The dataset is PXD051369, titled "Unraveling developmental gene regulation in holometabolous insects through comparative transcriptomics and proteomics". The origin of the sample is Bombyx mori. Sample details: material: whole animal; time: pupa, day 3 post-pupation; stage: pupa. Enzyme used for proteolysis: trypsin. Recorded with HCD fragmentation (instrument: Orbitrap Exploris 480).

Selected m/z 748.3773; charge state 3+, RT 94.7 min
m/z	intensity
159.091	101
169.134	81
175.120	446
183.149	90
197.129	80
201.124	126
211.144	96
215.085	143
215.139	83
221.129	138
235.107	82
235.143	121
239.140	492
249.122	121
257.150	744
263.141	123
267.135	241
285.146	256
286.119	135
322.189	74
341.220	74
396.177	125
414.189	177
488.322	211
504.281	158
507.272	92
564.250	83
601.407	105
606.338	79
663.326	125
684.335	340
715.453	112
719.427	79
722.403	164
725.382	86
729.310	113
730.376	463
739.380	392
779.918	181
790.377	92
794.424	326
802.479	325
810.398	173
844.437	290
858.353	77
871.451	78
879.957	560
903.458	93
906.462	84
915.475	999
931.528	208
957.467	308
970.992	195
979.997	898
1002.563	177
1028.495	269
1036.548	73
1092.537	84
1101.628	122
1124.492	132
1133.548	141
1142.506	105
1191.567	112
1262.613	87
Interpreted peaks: {"y1 +R": 175.120, "y4 +SLI": 488.322, "y5 +L": 601.407, "y6 +N": 715.453, "y7 +S": 802.479, "y8 +E": 931.528, "y9 +A": 1002.563, "y10 +V": 1101.628, "y13++ +RAD": 722.403, "y14++ +D": 779.918, "y15++ +E": 844.437, "y16++ +A": 879.957, "y17++ +A": 915.475, "y18++ +E": 979.997, "y19++ +L": 1036.548, "b2 +(ac)-EL": 285.146, "b3 +E": 414.189, "b10": 1142.506, "y16-NH3++": 871.451, "y17-H2O++": 906.462, "y18-H2O++": 970.992, "b2-H2O": 267.135, "b3-H2O": 396.177, "b10-H2O": 1124.492, "a2": 257.150, "int. LS": 201.124}
Top candidate: (ac)-ELEAAEDRADVAESNLSLIR
Est. probability: 0.80